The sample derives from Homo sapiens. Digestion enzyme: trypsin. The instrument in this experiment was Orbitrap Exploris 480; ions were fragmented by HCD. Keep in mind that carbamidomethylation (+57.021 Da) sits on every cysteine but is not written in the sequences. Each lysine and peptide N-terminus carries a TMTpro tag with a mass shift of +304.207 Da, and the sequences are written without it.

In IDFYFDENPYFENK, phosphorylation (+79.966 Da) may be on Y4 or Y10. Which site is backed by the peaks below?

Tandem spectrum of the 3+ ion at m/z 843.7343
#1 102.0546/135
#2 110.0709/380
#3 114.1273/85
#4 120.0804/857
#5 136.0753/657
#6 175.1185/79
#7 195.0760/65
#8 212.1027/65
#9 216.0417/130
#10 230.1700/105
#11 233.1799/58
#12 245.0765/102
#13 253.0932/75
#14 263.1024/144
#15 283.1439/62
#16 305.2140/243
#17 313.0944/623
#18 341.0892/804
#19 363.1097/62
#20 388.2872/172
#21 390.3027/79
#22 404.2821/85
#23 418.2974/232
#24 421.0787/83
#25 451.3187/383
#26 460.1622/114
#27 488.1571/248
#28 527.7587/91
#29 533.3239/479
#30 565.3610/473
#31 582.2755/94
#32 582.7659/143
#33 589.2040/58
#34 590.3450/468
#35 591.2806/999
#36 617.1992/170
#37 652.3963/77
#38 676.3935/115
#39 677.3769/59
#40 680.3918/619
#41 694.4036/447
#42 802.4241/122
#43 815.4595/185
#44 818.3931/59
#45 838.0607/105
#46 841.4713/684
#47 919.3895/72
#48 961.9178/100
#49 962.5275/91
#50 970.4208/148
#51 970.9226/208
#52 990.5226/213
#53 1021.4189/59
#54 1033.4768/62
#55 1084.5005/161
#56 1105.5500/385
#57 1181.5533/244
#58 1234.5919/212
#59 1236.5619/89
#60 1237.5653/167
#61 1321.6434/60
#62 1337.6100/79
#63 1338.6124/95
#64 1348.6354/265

The modification is placed on Y10, which gives IDFYFDENPY[Phospho]FENK. Localization to Y10 is in line with y6(2+) at 591.2806, b6 at 1105.5500 and b8 at 1348.6354; localization to Y4 is not.

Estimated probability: 99%
Annotation: 591.2806: y6(2+), 120.0804: Imm-F, 341.0892: PY[Phospho] internal, 841.4713: y4, 136.0753: Imm-Y, 313.0944: PY[Phospho]-28 internal, 680.3918: b3, 533.3239: b2, 565.3610: y2, 694.4036: y3, 1105.5500: b6, 451.3187: y1, 1348.6354: b8, 488.1571: PY[Phospho]F internal, 1181.5533: y6, 305.2140: cleaved tag, 418.2974: b1, 990.5226: b5, 1234.5919: b7, 617.1992: PY[Phospho]FE internal, 1084.5005: y5, 263.1024: DF internal, 582.7659: y6-17(2+), 102.0546: Imm-E, 216.0417: Imm-Y(ph), 676.3935: y3-18, 838.0607: precursor-17(3+), 245.0765: DE internal, 582.2755: y6-18(2+), 962.5275: a5, 390.3027: a1, 652.3963: a3, 212.1027: NP internal, 677.3769: y3-17